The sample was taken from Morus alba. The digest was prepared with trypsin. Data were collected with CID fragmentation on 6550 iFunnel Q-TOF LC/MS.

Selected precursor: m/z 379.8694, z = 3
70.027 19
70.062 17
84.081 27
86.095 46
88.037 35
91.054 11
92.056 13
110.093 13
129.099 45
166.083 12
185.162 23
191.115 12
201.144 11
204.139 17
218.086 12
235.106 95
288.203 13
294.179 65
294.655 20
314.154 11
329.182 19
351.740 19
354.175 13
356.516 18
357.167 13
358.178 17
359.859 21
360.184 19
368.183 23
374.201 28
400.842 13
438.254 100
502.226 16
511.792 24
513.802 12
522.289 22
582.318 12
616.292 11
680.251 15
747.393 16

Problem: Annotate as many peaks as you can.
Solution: 294.179 (y2), 204.139 (y3++), 522.289 (y4), 747.393 (y6), 374.201 (y6++), 438.254 (y7++), 511.792 (y8++), 357.167 (b6-H2O++), 88.037 (a1), 235.106 (a2), 70.062 (P immonium), 84.081 (K-NH3 immonium), 86.095 (L/I immonium)

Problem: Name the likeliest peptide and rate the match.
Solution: DFKPQDLFK, probability 99%

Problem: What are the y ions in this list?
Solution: y2, y3, y4, y6, y7 and y8.